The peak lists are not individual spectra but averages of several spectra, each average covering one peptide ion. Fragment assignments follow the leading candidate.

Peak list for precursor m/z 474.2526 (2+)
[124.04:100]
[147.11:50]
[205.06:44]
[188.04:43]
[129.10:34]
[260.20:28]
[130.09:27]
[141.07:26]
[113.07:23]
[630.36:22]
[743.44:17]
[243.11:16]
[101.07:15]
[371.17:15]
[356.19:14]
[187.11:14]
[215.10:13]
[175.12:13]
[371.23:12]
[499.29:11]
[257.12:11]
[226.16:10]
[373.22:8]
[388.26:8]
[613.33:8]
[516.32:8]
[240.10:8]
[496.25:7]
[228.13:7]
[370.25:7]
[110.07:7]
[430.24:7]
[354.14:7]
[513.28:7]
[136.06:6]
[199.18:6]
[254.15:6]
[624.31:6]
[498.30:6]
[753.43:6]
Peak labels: [(147.11, "y1 +K"), (260.20, "y2 +L"), (388.26, "y3 +Q"), (516.32, "y4 +Q"), (630.36, "y5 +N"), (743.44, "y6 +L"), (205.06, "b2 +GM[+15.9949]"), (129.10, "y1-H2O"), (130.09, "y1-NH3"), (370.25, "y3-H2O"), (371.23, "y3-NH3"), (498.30, "y4-H2O"), (499.29, "y4-NH3"), (613.33, "y5-NH3"), (141.07, "b2-CH4SO"), (254.15, "b3-CH4SO"), (496.25, "b5-CH4SO"), (624.31, "b6-CH4SO"), (356.19, "internal-LNQ"), (371.17, "internal-NQQ"), (101.07, "Imm-Q")]
Top hit: GM[+15.9949]LNQQLK [99%]
Chemical formula: C39H70N12O13S
Calculated mass: 946.4906 Da
Bond coverage: 6 of 7
Source protein: Uncharacterized protein YhhA (yhhA, P0ADX7)

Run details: Species sampled: Escherichia coli. Precursor fragmentation: HCD.